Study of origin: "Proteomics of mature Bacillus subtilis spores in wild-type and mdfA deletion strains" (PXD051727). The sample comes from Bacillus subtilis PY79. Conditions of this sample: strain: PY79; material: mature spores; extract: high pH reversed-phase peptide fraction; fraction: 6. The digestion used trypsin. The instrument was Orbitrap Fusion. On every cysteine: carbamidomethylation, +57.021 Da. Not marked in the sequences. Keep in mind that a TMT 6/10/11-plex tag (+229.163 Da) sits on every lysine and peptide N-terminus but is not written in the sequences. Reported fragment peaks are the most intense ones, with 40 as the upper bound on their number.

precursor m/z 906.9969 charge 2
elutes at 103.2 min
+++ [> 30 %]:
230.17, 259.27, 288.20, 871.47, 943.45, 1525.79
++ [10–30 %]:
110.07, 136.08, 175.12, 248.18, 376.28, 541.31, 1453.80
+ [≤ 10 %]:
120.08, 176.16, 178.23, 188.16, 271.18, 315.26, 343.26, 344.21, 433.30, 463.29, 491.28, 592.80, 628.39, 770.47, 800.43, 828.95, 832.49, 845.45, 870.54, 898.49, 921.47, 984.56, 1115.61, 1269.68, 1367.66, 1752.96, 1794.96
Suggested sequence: NFFPADLQLIDLR with a sodium ion in place of a proton (+21.982 Da) (unlocalised) (confidence 0.40)
Neutral mass: 1811.979 Da
Fragment ions:
| m/z | ion |
|---|---|
| 120.08 | imm(F) |
| 175.12 | y1 |
| 230.17 | tag ion |
| 271.18 | y2-NH3 |
| 288.20 | y2 |
| 344.21 | b1 |
| 463.29 | a2 |
| 491.28 | b2 |
| 870.54 | y7 |
| 898.49 | precursor-NH3^2+ |
| 943.45 | b6 |
| 1525.79 | b11 |